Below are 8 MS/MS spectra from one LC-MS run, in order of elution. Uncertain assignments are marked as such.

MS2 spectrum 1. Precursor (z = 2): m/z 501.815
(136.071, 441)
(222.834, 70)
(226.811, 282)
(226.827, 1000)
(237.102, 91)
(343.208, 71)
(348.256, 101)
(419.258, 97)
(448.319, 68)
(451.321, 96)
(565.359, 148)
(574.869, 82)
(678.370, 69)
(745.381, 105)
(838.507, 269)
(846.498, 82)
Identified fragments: nothing assigned
Peptide: no reliable match
Observed mass: 1001.615 Da

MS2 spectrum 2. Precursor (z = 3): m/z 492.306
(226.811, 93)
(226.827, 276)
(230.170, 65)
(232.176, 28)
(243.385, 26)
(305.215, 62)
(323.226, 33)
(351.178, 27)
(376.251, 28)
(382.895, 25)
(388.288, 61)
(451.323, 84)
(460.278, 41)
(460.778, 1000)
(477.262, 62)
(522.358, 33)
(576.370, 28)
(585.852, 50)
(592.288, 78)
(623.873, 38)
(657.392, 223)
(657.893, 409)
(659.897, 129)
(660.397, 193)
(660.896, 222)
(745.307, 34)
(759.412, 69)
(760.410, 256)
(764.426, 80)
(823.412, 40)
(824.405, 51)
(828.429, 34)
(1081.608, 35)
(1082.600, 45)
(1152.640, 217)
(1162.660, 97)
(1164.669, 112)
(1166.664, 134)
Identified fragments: nothing assigned
Peptide: no confident match
Observed mass: 1473.896 Da

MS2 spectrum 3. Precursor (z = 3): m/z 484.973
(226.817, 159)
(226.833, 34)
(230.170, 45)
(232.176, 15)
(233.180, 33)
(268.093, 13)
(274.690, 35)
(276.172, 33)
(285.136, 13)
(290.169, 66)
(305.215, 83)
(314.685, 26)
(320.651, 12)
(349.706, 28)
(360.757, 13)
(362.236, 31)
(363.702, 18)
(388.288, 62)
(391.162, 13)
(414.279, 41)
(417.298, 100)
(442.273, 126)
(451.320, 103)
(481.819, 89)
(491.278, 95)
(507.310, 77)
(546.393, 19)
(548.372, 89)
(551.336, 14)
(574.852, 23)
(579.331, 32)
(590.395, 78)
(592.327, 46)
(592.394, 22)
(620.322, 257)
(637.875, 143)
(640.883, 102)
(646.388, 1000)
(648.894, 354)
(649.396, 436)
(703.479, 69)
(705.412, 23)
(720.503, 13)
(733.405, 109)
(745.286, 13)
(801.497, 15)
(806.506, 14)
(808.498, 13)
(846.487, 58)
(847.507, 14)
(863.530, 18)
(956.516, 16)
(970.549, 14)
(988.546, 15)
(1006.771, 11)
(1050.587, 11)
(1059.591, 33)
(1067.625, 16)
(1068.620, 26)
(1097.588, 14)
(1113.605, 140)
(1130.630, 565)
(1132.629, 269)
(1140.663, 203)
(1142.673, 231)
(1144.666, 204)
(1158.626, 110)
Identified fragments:
305.215  intact tag
360.757  y3++
362.236  b1+
417.298  y4++
481.819  y5++
491.278  b2+
590.395  y2-NH3+
592.327  a3+
620.322  b3+
703.479  y3-NH3+
705.412  a4+
720.503  y3+
733.405  b4+
846.487  b5+
Peptide: [+304.2071]-GEEILK[+304.2071]R
Match probability: 70%
Lower-ranked matches: nothing close
Observed mass: 1451.897 Da

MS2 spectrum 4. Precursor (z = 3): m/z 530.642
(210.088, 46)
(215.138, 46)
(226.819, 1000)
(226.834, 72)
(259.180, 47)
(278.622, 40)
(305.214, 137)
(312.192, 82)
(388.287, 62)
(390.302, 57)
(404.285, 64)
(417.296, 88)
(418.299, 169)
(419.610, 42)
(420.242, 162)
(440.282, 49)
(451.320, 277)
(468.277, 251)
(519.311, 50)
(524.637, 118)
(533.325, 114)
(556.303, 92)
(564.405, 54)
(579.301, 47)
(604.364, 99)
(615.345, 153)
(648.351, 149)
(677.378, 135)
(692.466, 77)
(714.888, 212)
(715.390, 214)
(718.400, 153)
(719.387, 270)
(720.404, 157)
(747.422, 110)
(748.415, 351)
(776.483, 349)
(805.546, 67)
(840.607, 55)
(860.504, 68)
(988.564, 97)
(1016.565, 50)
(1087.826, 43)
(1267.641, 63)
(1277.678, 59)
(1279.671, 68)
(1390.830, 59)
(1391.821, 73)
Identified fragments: nothing assigned
Peptide: not identified
Observed mass: 1588.904 Da

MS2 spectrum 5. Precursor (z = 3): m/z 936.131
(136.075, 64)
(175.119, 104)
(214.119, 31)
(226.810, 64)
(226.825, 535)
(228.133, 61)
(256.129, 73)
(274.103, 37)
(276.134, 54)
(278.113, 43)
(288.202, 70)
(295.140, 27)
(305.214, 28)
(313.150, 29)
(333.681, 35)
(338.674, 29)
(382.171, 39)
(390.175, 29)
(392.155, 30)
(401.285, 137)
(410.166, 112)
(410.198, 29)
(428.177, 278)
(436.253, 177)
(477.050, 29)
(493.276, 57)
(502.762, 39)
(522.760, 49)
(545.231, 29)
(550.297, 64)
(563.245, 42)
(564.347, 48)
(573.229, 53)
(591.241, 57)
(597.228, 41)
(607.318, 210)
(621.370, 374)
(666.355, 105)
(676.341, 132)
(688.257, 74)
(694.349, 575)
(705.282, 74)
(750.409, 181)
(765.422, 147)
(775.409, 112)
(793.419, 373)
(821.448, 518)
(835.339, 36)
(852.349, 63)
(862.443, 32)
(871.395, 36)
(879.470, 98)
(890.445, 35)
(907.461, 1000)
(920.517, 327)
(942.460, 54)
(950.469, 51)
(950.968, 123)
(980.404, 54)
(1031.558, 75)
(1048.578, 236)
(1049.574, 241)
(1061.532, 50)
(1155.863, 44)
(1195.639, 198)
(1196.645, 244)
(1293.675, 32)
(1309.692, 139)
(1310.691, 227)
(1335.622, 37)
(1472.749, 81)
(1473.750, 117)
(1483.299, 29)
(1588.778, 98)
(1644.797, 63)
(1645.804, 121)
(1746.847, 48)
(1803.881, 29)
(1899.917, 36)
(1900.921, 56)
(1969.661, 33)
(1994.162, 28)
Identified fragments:
136.075  immonium Y
175.119  y1+
214.119  VN internal
228.133  QV internal
256.129  PGT internal
274.103  TGD internal
276.134  FQ internal
278.113  YN internal
288.202  y2+
305.214  intact tag
313.150  PGTG internal
390.175  NFQ internal
401.285  y3+
428.177  PGTGD internal
436.253  b1+
493.276  b2+
550.297  b3+
564.347  y4+
591.241  PGTGDY internal
607.318  b4+
621.370  y5+
666.355  a5+
676.341  b5-H2O+
694.349  b5+
750.409  y6+
765.422  a6+
775.409  b6-H2O+
793.419  b6+
821.448  y7+
879.470  a7+
907.461  b7+
920.517  y8+
950.469  y17++
1031.558  y9-NH3+
1048.578  y9+
1049.574  y9+ isotope
1061.532  b9+
1195.639  y10+
1196.645  y10+ isotope
1309.692  y11+
1472.749  y12+
1473.750  y12+ isotope
1644.797  y14+
1645.804  y14+ isotope
1899.917  y17+
1900.921  y17+ isotope
Peptide: [+304.2071]-MGGGSVNPGTGDYNFQVAEGYIIR
Match probability: 99%
Lower-ranked matches: nothing close
Modifications: a TMTpro tag on the N-terminus
Formula: C117[13C]7H189N31[15N]2O39S
Monoisotopic mass: 2805.3717 Da
Organism: Bdellovibrio bacteriovorus
Observed mass: 2805.371 Da
Order not fixed by the main ion series: P8-G9, G11-D12

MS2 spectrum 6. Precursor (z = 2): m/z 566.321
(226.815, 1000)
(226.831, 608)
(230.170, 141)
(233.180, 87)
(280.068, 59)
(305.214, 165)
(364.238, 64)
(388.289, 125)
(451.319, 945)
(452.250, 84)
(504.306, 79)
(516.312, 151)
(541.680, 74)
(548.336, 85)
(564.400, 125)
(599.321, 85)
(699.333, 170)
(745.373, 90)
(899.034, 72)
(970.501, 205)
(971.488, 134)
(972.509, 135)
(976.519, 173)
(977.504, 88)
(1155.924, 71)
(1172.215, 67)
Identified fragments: nothing assigned
Peptide: no reliable match
Observed mass: 1130.627 Da

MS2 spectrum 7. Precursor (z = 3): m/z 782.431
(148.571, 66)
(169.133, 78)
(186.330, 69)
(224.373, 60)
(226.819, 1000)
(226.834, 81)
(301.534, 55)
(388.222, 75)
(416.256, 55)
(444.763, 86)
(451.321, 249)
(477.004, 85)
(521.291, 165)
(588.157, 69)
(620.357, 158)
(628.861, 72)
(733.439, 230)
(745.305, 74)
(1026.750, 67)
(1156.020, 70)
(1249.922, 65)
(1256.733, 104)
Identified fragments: nothing assigned
Peptide: unknown
Observed mass: 2344.271 Da

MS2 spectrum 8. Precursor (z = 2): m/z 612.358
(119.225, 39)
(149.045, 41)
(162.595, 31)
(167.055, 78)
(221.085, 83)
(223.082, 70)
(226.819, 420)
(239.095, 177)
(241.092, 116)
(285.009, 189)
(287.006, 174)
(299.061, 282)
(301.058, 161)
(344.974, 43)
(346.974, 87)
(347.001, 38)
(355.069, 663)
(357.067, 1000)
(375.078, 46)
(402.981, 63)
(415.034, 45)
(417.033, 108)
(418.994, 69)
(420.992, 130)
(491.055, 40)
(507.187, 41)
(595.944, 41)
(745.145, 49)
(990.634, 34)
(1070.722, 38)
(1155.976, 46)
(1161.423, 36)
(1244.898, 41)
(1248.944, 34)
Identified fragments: nothing assigned
Peptide: unknown
Observed mass: 1222.701 Da

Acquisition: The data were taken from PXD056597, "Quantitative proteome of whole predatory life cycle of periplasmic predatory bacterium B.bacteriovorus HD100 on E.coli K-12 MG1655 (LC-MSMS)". Organism: Bdellovibrio bacteriovorus HD100. The sample: strain: HD100 and K-12 MG1655; material: cell pellet; genotype: wild type; medium: Ca/HEPES buffer. The proteins underwent trypsin digestion. The instrument was Orbitrap Fusion Lumos.